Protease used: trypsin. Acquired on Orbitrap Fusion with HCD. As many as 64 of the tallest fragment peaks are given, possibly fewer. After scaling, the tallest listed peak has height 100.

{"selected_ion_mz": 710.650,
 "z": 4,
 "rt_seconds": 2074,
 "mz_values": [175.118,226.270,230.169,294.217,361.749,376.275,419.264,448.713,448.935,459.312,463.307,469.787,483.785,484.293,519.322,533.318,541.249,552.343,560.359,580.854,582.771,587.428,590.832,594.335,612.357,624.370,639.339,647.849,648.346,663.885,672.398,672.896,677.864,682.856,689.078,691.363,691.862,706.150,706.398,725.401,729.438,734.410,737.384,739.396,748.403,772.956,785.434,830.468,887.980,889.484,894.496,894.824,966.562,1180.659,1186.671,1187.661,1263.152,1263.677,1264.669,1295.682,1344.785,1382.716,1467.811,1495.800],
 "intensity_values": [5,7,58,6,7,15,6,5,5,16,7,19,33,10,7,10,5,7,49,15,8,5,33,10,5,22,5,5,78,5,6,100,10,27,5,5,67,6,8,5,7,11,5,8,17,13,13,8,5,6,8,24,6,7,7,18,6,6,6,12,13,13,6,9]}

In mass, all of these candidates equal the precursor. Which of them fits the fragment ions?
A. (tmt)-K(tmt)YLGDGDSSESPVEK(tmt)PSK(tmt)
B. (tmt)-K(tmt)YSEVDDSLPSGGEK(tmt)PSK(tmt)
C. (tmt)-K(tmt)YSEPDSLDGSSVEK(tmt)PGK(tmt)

Which one? B, (tmt)-K(tmt)YSEVDDSLPSGGEK(tmt)PSK(tmt). Looking at matched b and y ions, we get 8 for A, 28 for B and 6 for C.

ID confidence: 0.99
Assignments:
376.275	y1
463.307	y2
560.359	y3
459.312	y4++
552.343	y6++
580.854	y7++
624.370	y8++
1344.785	y9
672.896	y9++
448.935	y9+++
729.438	y10++
772.956	y11++
830.468	y12++
887.980	y13++
587.428	b1
294.217	b1++
419.264	b3++
966.562	b4
483.785	b4++
533.318	b5++
1180.659	b6
590.832	b6++
1295.682	b7
648.346	b7++
1382.716	b8
691.862	b8++
1495.800	b9
748.403	b9++
663.885	y9-H2O++
639.339	b7-H2O++
682.856	b8-H2O++
739.396	b9-H2O++
1467.811	a9
706.150	p-H2O++++
706.398	p-NH3++++
785.434	PSGGEK(tmt) internal
230.169	cleaved tag